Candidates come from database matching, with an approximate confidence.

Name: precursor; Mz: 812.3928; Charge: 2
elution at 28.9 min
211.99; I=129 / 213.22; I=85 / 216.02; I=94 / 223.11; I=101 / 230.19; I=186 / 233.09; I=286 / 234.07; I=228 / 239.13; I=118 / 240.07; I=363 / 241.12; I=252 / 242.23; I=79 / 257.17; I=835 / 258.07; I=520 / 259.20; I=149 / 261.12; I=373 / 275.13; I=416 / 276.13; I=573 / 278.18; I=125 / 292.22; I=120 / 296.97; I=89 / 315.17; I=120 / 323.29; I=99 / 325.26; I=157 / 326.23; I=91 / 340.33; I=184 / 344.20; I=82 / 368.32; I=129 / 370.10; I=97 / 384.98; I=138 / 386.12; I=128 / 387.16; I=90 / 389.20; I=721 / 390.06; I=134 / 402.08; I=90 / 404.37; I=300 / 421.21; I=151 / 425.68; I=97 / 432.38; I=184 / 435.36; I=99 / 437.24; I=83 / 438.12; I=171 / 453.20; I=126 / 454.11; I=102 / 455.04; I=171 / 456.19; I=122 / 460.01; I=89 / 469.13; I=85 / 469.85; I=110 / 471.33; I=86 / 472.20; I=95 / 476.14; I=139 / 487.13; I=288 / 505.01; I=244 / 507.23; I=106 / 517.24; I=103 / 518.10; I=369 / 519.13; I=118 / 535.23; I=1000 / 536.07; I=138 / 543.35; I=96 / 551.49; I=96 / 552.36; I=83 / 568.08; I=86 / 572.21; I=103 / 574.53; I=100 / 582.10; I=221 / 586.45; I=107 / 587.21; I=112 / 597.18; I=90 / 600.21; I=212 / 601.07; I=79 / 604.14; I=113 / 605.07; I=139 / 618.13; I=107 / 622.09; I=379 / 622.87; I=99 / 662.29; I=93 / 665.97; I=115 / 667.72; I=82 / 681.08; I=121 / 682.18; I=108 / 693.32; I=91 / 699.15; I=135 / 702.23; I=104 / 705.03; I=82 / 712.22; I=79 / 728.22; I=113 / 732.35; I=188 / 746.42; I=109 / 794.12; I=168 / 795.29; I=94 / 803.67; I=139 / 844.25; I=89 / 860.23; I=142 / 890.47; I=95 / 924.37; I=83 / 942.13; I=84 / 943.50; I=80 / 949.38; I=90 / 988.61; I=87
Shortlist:
1) FQQTIQQQSPYQQ (firm)
Mass error: +1.3 ppm
Matched intensity: 28%
Cleavages seen: 8 of 12
Species: Bacillus subtilis
Measured neutral mass: 1622.771 Da
Residues the ladder does not order: F1-Q2, T4-I5
Interpreted peaks: 257.17 y2-H2O | 275.13 y2 | 276.13 b2 | 404.37 b3 | 438.12 y3 | 487.13 b4-H2O | 517.24 y4-H2O | 535.23 y4 | 536.07 y4 M+1 | 600.21 b5-H2O | 601.07 b5-H2O M+1 | 618.13 b5 | 622.09 y5 | 746.42 b6

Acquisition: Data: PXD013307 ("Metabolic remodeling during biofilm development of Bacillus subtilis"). The sample was taken from Bacillus subtilis subsp. subtilis NCIB 3610 = ATCC 6051 = DSM 10. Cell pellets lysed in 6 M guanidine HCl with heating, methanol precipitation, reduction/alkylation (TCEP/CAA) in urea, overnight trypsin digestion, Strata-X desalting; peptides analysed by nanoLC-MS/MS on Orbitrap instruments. enzyme=trypsin. Fragmented using HCD. Fragment tolerance: 0.5 m/z.